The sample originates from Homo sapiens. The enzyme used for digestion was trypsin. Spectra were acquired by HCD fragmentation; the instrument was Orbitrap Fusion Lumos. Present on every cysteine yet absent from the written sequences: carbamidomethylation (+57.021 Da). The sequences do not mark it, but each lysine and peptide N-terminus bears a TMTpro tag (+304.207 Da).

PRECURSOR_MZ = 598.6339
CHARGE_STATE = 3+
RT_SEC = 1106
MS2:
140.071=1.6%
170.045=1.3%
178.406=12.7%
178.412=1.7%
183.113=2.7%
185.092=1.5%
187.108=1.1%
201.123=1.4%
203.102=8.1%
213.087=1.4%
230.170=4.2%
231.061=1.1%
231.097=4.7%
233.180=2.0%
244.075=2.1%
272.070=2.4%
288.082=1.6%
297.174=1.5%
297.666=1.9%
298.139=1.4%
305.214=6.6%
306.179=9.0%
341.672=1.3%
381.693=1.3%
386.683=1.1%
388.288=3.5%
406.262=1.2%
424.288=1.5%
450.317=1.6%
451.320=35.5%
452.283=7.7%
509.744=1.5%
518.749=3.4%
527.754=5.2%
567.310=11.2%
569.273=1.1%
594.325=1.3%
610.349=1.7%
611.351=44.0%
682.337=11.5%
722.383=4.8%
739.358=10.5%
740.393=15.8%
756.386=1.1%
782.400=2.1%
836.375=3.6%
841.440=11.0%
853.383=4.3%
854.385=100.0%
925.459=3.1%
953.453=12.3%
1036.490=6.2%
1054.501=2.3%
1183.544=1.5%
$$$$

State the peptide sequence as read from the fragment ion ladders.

The precursor has m/z 598.6339 and charge 3+, which gives a neutral mass of 1792.880 Da.

y series, read from the C-terminus, starting from water plus a proton (19.018):
y1 451.320: +432.302 = K(+304.21)
y2 611.351: +160.031 = C(+57.02)
y3 740.393: +129.042 = E
y4 841.440: +101.047 = T
Final y -> MH+: 952.45 = a gap of unknown composition

b ladder (N-terminus first), start = proton (1.007):
b1 452.283: +451.276 = F with the terminal +304.21
b2 567.310: +115.027 = D
b3 682.337: +115.027 = D
b4 739.358: +57.021 = G
b5 854.385: +115.027 = D
b6 953.453: +99.068 = V
b7 1054.501: +101.048 = T
b8 1183.544: +129.043 = E
From the last b ion to the whole peptide (MH+ - H2O): 592.33 = maybe C(+57.02) + K(+304.21); order not shown

It matches FDDGDVTECK, which is 1792.880 Da by calculation.

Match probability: 99%
Peak assignments:
183.113  int VT-H2O
201.123  int VT
203.102  int TE-CO
213.087  int TE-H2O
231.061  int DD
231.097  int TE
288.082  int DDG
297.666  y2-NH3^2
305.214  tag ion
306.179  y2^2
424.288  a1
451.320  y1
452.283  b1
567.310  b2
594.325  y2-NH3
611.351  y2
682.337  b3
722.383  y3-H2O
739.358  b4
740.393  y3
836.375  b5-H2O
841.440  y4
854.385  b5
925.459  a6
953.453  b6
1036.490  b7-H2O
1054.501  b7
1183.544  b8